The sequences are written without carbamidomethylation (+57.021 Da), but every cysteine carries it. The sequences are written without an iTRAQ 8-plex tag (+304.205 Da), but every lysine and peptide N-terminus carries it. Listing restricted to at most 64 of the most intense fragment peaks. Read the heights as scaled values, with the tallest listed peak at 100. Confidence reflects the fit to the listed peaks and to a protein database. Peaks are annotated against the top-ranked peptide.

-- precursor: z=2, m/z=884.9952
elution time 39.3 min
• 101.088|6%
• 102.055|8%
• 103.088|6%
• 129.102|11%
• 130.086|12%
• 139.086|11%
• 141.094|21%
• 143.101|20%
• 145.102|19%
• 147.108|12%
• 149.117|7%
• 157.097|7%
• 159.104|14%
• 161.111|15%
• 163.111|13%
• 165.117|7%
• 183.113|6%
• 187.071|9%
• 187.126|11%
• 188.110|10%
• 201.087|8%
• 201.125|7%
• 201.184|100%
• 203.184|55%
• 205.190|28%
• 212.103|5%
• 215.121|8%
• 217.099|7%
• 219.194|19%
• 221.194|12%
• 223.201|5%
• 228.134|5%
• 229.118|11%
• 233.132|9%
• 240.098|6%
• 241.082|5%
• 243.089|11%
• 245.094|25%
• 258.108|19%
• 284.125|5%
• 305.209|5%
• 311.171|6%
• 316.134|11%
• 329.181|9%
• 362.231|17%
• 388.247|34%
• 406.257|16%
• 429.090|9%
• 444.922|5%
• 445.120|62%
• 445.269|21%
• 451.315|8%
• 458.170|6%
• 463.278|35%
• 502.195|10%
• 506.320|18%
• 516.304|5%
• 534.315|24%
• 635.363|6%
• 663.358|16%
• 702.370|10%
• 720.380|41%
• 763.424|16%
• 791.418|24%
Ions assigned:
102.055 → E immonium
228.134 → int. GAV
240.098 → int. GAE-H2O
258.108 → int. GAE
305.209 → cleaved tag
406.257 → b1
445.269 → b2-H2O
451.315 → y1
463.278 → b2
506.320 → a3
516.304 → b3-H2O
534.315 → b3
635.363 → a4
663.358 → b4
702.370 → b5-H2O
720.380 → b5
763.424 → a6
791.418 → b6
Matches: {"TGAEGAVLDEAK": "high"}
Molecular formula: C62[13C]14H129N19[15N]2O26 | Monoisotopic mass: 1767.9828 Da | Explained intensity: 29% | Stretches of unproven order: V7-A11

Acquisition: The sample analysed here came from Rattus rattus. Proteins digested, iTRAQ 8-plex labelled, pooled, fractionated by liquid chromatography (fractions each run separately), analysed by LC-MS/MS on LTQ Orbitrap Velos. Recorded for this sample: material: INS-1E insulinoma cells; strain: INS-1E. Digestion protease: trypsin. Data were collected with HCD fragmentation on LTQ Orbitrap Velos.